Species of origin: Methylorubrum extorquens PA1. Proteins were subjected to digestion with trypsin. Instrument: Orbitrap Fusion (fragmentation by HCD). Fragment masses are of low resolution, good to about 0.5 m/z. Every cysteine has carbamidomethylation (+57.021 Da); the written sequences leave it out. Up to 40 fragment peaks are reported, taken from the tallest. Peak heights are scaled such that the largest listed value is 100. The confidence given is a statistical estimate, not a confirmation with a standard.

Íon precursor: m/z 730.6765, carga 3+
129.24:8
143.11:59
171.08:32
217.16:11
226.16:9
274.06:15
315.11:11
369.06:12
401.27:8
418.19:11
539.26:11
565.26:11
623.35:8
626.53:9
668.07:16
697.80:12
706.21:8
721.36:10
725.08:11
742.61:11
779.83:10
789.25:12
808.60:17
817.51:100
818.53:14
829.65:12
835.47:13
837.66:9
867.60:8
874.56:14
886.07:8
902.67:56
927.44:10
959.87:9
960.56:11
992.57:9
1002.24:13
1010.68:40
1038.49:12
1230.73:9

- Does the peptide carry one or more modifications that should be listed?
  Nope.

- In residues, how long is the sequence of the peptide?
  Number of residues: 21.

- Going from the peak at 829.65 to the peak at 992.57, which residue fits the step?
  A residue mass of 163.06, that of tyrosine (Y), matches the observed gap of 162.92.

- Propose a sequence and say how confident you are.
  GITDGLGCDATHYSPAELQGK, 99%

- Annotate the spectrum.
  y15^2 (817.51) | a2 (143.11) | y17^2 (902.67) | y19^2 (1010.68) | b2 (171.08) | y14^2 (789.25) | y8 (829.65) | y10^2 (565.26) | b10 (960.56) | y7 (742.61) | y9 (992.57) | y11 (1230.73) | y1-18 (129.24)

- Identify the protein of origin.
  Beta-lactamase domain protein (Mchl_4302, B7L2N4), residues 237 to 257.